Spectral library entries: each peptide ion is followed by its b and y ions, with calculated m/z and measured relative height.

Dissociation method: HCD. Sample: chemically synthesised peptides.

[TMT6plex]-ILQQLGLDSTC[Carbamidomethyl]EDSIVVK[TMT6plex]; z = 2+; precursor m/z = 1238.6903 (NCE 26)
343.254;410 <b1>
376.276;999 <y1>
456.338;360 <b2>
475.344;569 <y2>
574.413;509 <y3>
584.397;400 <b3>
687.497;80 <y4>
712.456;569 <b4>
774.529;609 <y5>
825.540;669 <b5>
882.561;250 <b6>
889.556;140 <y6>
946.995;30 <y15²⁺>
995.645;350 <b7>
1011.025;30 <y16²⁺>
1018.598;100 <y7>
1067.567;70 <y17²⁺>
1110.672;799 <b8>
1178.629;150 <y8>
1197.704;140 <b9>
1279.677;80 <y9>
1298.752;120 <b10>
1366.708;679 <y10>
1458.782;50 <b11>
1481.735;260 <y11>
1587.825;100 <b12>
1594.820;90 <y12>
1651.841;450 <y13>
1702.852;320 <b13>
1764.925;180 <y14>
1789.884;50 <b14>
1892.984;80 <y15>
1902.968;100 <b15>

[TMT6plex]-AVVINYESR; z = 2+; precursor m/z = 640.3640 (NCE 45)
175.119;629 <y1>
262.151;889 <y2>
301.207;869 <b1>
391.194;100 <y3>
400.276;999 <b2>
499.344;949 <b3>
554.257;60 <y4>
612.428;280 <b4>
668.300;40 <y5>
726.471;210 <b5>
781.384;40 <y6>
880.452;30 <y7>

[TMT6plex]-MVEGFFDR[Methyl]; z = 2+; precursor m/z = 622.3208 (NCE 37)
189.135;999 <y1>
304.162;30 <y2>
361.211;290 <b1>
451.230;10 <y3>
460.279;120 <b2>
589.322;110 <b3>
598.298;10 <y4>
646.343;130 <b4>
655.320;110 <y5>
784.362;50 <y6>
793.412;110 <b5>
883.431;70 <y7>
940.480;30 <b6>
1055.507;120 <b7>

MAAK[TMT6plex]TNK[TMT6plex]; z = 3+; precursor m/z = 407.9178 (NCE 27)
203.085;320 <b2>
274.122;90 <b3>
296.187;40 <y3²⁺>
316.194;180 <b4²⁺>
376.276;350 <y1>
474.816;490 <y4²⁺>
490.319;330 <y2>
510.334;999 <y5²⁺>
545.853;619 <y6²⁺>
591.366;390 <y3>
631.380;40 <b4>

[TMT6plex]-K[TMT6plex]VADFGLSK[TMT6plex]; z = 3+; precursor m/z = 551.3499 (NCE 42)
294.218;200 <b1²⁺>
343.752;140 <b2²⁺>
376.276;190 <y1>
379.270;120 <b3²⁺>
436.784;999 <b4²⁺>
463.308;340 <y2>
510.318;90 <b5²⁺>
538.829;250 <b6²⁺>
576.392;80 <y3>
587.428;70 <b1>
595.371;50 <b7²⁺>
633.413;170 <y4>
638.887;30 <b8²⁺>
686.497;30 <b2>
757.534;20 <b3>
780.482;190 <y5>
872.561;90 <b4>
895.509;50 <y6>
966.546;50 <y7>
1019.629;10 <b5>
1065.614;40 <y8>
1076.651;50 <b6>
1189.734;10 <b7>

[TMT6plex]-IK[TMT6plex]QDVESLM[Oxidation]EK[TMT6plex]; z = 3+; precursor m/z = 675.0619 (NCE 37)
343.254;60 <b1>
350.760;50 <b2²⁺>
376.276;170 <y1>
414.789;40 <b3²⁺>
472.302;999 <b4²⁺>
505.318;140 <y2>
521.837;150 <b5²⁺>
586.358;360 <b6²⁺>
629.874;310 <b7²⁺>
652.354;50 <y3>
686.416;120 <b8²⁺>
759.934;20 <b9²⁺>
765.438;30 <y4>
824.455;20 <b10²⁺>
828.571;10 <b3>
840.966;20 <y10²⁺>
852.470;30 <y5>
943.598;70 <b4>
981.512;20 <y6>
1042.666;20 <b5>
1080.581;20 <y7>
1171.709;40 <b6>
1258.741;20 <b7>
1371.825;20 <b8>
1647.903;20 <b10>

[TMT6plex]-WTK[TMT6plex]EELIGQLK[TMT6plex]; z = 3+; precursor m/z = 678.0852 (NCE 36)
376.276;642 <y1>
416.250;143 <b1>
489.360;357 <y2>
502.302;214 <b4²⁺>
517.297;71 <b2>
566.824;999 <b5²⁺>
617.418;143 <y3>
623.366;999 <b6²⁺>
674.440;928 <y4>
679.908;500 <b7²⁺>
708.419;214 <b8²⁺>
758.479;214 <y9²⁺>
772.448;357 <b9²⁺>
787.524;428 <y5>
809.003;357 <y10²⁺>
828.990;143 <b10²⁺>
900.608;214 <y6>
1029.651;71 <y7>
1132.640;71 <b5>
1158.693;71 <y8>
1245.724;71 <b6>
1358.808;71 <b7>

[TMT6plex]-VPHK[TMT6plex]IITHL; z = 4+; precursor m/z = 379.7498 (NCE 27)
132.102;260 <y1>
269.161;360 <y2>
282.179;779 <b3²⁺>
298.692;10 <y5²⁺>
307.541;929 <b4³⁺>
329.239;999 <b1>
345.236;549 <b5³⁺>
364.236;30 <y7³⁺>
370.208;270 <y3>
382.930;280 <b6³⁺>
396.587;70 <y8³⁺>
416.613;240 <b7³⁺>
426.291;430 <b2>
460.808;330 <b4²⁺>
462.299;180 <b8³⁺>
477.321;500 <y6²⁺>
483.293;150 <y4>
517.350;170 <b5²⁺>
545.850;110 <y7²⁺>
563.350;20 <b3>
573.892;250 <b6²⁺>
594.377;30 <y8²⁺>
596.377;190 <y5>
624.416;300 <b7²⁺>

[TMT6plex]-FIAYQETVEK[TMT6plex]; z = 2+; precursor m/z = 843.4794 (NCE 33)
376.276;649 <y1>
377.239;999 <b1>
490.323;829 <b2>
505.318;470 <y2>
561.360;789 <b3>
604.387;210 <y3>
705.434;390 <y4>
724.423;380 <b4>
852.482;280 <b5>
962.536;290 <y6>
981.524;210 <b6>
1082.572;150 <b7>
1125.599;320 <y7>
1181.640;90 <b8>
1196.636;390 <y8>
1309.720;220 <y9>
1310.683;290 <b9>

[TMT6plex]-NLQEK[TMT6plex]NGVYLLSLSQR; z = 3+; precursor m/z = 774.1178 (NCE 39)
175.119;695 <y1>
303.178;87 <y2>
344.213;695 <b1>
390.210;217 <y3>
457.297;304 <b2>
503.294;130 <y4>
536.332;217 <b5²⁺>
585.356;304 <b3>
590.326;348 <y5>
593.353;348 <b6²⁺>
621.864;739 <b7²⁺>
671.398;869 <b8²⁺>
703.410;261 <y6>
714.398;261 <b4>
752.930;999 <b9²⁺>
803.978;217 <y12²⁺>
809.472;695 <b10²⁺>
816.494;261 <y7>
866.014;261 <b11²⁺>
868.499;87 <y13²⁺>
909.530;174 <b12²⁺>
932.528;130 <y14²⁺>
979.557;391 <y8>
989.070;130 <y15²⁺>
1073.617;174 <b15²⁺>
1135.647;217 <y10>
1249.690;174 <y11>